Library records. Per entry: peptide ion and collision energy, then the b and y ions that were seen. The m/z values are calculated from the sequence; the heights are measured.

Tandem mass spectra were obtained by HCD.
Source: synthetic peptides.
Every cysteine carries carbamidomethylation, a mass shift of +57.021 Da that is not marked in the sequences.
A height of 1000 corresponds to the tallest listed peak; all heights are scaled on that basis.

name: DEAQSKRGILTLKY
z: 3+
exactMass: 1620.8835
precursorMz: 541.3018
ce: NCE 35
moz: [182.08, 245.08, 310.18, 316.11, 423.26, 444.17, 482.30, 493.26, 524.31, 531.20, 546.35, 549.80, 589.87, 600.32, 637.39, 653.90, 656.86, 689.41, 720.91, 872.42, 985.51, 1098.59, 1199.64, 1312.72]
intensity: [1000, 990, 440, 170, 50, 40, 20, 60, 50, 10, 30, 60, 150, 110, 40, 90, 90, 300, 110, 10, 30, 50, 20, 40]
assignment: ["y1", "b2", "y2", "b3", "y3", "b4", "y8++", "b9++", "y4", "b5", "y9++", "b10++", "y10++", "b11++", "y5", "y11++", "b12++", "y12++", "b13++", "b8", "b9", "b10", "b11", "b12"]

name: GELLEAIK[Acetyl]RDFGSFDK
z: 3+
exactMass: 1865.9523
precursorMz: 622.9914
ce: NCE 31
moz: [147.11, 187.07, 262.14, 300.16, 409.21, 413.24, 486.23, 496.24, 553.26, 571.29, 627.83, 663.35, 700.33, 727.87, 784.41, 815.36, 840.95, 971.46, 1141.56, 1254.65, 1325.68]
intensity: [90, 300, 110, 250, 60, 10, 40, 10, 60, 70, 160, 440, 90, 1000, 910, 20, 510, 10, 30, 20, 10]
assignment: ["y1", "b2", "y2", "b3", "y3", "b4", "y8++", "y4", "y5", "y9++", "y10++", "y11++", "y6", "y12++", "y13++", "y7", "y14++", "y8", "y9", "y10", "y11"]

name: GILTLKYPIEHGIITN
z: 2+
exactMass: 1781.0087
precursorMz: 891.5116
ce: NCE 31
moz: [133.06, 171.11, 234.11, 284.20, 347.19, 385.24, 498.33, 517.30, 626.42, 633.37, 642.85, 654.36, 661.88, 699.39, 718.42, 749.92, 774.96, 783.40, 789.49, 806.46, 896.48, 993.54, 999.62, 1128.67, 1156.60, 1265.73, 1284.69, 1397.78, 1435.83, 1498.83]
intensity: [170, 190, 180, 300, 40, 430, 120, 20, 30, 250, 40, 250, 1000, 30, 420, 30, 210, 70, 300, 50, 20, 360, 30, 90, 280, 100, 170, 60, 70, 40]
assignment: ["y1", "b2", "y2", "b3", "y3", "b4", "b5", "y5", "b6", "b11++", "y11++", "y6", "b12++", "y12++", "b13++", "y13++", "b14++", "y7", "b7", "y14++", "y8", "y9", "b9", "b10", "y10", "b11", "y11", "y12", "b13", "y13"]

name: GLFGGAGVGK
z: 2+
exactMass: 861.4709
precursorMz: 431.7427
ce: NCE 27
moz: [147.11, 171.11, 204.13, 273.16, 303.20, 318.18, 346.69, 360.22, 375.20, 431.26, 488.28, 545.30, 692.37]
intensity: [20, 210, 110, 40, 30, 40, 470, 70, 20, 50, 250, 970, 1000]
assignment: ["y1", "b2", "y2", "y7++", "y3", "b3", "y8++", "y4", "b4", "y5", "y6", "y7", "y8"]

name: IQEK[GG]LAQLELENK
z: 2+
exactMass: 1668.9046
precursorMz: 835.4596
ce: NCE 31
moz: [147.11, 242.15, 261.16, 371.19, 390.20, 503.28, 613.33, 632.33, 650.37, 705.39, 714.89, 726.41, 745.41, 762.41, 778.92, 797.45, 873.47, 925.51, 944.50, 1038.59, 1057.59, 1167.64, 1280.72, 1299.73, 1409.76, 1428.77]
intensity: [110, 550, 470, 220, 260, 440, 230, 360, 90, 20, 110, 220, 400, 60, 200, 250, 400, 110, 1000, 70, 770, 90, 50, 230, 30, 440]
assignment: ["y1", "b2", "y2", "b3", "y3", "y4", "b4", "y5", "y10++", "b11++", "y11++", "b5", "y6", "b12++", "y12++", "b6", "y7", "b7", "y8", "b8", "y9", "b9", "b10", "y10", "b11", "y11"]

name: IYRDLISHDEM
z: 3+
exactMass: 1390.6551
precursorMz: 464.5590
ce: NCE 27
moz: [150.06, 274.64, 277.15, 331.19, 499.77, 531.19, 548.28, 557.29, 558.26, 618.22, 621.81, 639.79, 661.37, 731.30, 774.45, 861.48]
intensity: [330, 50, 50, 20, 30, 60, 170, 310, 130, 320, 380, 1000, 430, 70, 60, 50]
assignment: ["y1", "b4++", "b2", "b5++", "b8++", "y4", "b4", "b9++", "y9++", "y5", "b10++", "y10++", "b5", "y6", "b6", "b7"]

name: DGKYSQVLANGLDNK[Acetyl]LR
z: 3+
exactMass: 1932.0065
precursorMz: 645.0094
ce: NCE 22
moz: [175.12, 286.68, 288.20, 301.15, 340.16, 344.19, 389.69, 400.73, 429.25, 446.23, 458.31, 464.21, 481.75, 486.27, 521.79, 538.77, 551.25, 567.28, 572.35, 578.33, 623.82, 627.86, 679.30, 681.34, 687.38, 738.36, 778.37, 800.46, 823.41, 857.48, 879.95, 891.46, 962.49, 971.53, 1042.56, 1076.54, 1133.56, 1155.65]
intensity: [150, 20, 190, 50, 70, 30, 300, 80, 100, 510, 70, 30, 330, 300, 140, 130, 50, 450, 230, 140, 110, 40, 270, 50, 1000, 10, 890, 220, 130, 520, 50, 300, 250, 600, 400, 60, 120, 60]
assignment: ["y1", "y4++", "y2", "b3", "b6++", "y5++", "b7++", "y6++", "y7++", "b8++", "y3", "b4", "b9++", "y8++", "y9++", "b10++", "b5", "b11++", "y4", "y10++", "b12++", "y11++", "b6", "b13++", "y5", "b14++", "b7", "y6", "b15++", "y7", "b16++", "b8", "b9", "y8", "y9", "b10", "b11", "y10"]